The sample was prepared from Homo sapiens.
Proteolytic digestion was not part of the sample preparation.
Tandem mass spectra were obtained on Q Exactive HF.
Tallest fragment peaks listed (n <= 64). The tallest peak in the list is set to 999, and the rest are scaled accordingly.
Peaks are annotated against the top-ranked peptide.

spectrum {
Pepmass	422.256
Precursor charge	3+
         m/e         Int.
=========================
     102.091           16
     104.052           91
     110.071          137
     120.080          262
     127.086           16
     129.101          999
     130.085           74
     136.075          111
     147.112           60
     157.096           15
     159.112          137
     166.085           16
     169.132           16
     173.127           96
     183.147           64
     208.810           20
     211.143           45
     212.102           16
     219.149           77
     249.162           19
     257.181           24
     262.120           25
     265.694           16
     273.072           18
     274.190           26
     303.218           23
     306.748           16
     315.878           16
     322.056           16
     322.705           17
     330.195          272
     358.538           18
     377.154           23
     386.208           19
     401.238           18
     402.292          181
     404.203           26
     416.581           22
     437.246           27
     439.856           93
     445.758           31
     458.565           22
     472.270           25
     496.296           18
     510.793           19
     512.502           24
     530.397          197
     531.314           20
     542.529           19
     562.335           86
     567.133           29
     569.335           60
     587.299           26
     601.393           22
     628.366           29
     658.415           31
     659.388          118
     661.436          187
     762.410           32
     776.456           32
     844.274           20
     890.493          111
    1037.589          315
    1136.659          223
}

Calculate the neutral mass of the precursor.
Taking the proton mass 1.00728 off the m/z and then multiplying by 3 gives 1263.746 Da.

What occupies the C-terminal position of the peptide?
Lysine (K).

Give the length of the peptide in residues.
Number of residues: 10.

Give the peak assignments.
104.052 is immonium M, 120.080 is immonium F, 130.085 is y1-NH3, 147.112 is y1, 211.143 is b2-NH3, 257.181 is y4-NH3(2+), 262.120 is int. FN, 265.694 is y4(2+), 303.218 is y2, 322.705 is y5-NH3(2+), 377.154 is int. FND, 402.292 is y3, 416.581 is precursor-NH3(3+), 437.246 is y7-NH3(2+), 445.758 is y7(2+), 472.270 is b4-NH3, 510.793 is y8-NH3(2+), 530.397 is y4, 587.299 is b5-NH3, 661.436 is y5, 776.456 is y6, 890.493 is y7, 1037.589 is y8, 1136.659 is y9

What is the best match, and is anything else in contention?
1. KVFNDMKVRK	0.99